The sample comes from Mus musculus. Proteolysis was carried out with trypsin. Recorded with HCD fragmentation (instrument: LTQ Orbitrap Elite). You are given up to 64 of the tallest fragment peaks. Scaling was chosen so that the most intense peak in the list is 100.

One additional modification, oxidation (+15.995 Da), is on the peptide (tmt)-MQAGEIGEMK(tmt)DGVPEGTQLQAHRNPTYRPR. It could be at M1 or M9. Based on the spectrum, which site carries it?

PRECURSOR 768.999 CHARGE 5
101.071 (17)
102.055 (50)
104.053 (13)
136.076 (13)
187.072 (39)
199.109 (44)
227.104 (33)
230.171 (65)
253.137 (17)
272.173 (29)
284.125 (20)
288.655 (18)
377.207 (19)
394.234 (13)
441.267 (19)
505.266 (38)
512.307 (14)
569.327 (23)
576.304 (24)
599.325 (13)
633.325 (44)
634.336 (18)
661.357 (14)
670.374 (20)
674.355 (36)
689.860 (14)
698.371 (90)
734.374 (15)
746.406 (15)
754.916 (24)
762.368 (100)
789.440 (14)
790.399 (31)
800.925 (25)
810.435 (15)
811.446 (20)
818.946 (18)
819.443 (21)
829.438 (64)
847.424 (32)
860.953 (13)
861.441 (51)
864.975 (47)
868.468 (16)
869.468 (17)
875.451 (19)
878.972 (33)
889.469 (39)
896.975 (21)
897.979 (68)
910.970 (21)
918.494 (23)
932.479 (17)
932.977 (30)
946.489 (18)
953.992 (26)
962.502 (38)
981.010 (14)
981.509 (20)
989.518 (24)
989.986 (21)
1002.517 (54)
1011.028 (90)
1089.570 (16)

On the basis of b2 at 505.266, b4 at 633.325 and b5 at 762.368, the site that fits is M1, not M9. (tmt)-M(ox)QAGEIGEMK(tmt)DGVPEGTQLQAHRNPTYRPR, with M1 as the site.

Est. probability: 99%
What each peak is: imm. Q (101.07) | imm. E (102.06) | imm. M (104.05) | imm. Y (136.08) | GE internal (187.07) | PT internal (199.11) | PE internal (227.10) | tag ion (230.17) | y2 (272.17) | PEG internal (284.13) | b1 (377.21) | b2-CH4SO (441.27) | b2 (505.27) | b3-CH4SO (512.31) | b4-CH4SO (569.33) | b3 (576.30) | b4 (633.33) | MK(tmt)DG internal (661.36) | y17+++ (674.36) | y11-NH3++ (689.86) | y11++ (698.37) | a5 (734.37) | y12-NH3++ (746.41) | y12++ (754.92) | b5 (762.37) | y6 (789.44) | y13-NH3++ (810.44) | y13++ (818.95) | y13++ 13C (819.44) | y14-NH3++ (860.95) | b12++ (861.44) | y14++ (869.47) | b6 (875.45) | y15-NH3++ (889.47) | y15++ (897.98) | b13++ (910.97) | b7 (932.48) | y16-NH3++ (953.99) | y16++ (962.50) | y24+++ (989.52) | y17-NH3++ (1002.52) | y17++ (1011.03)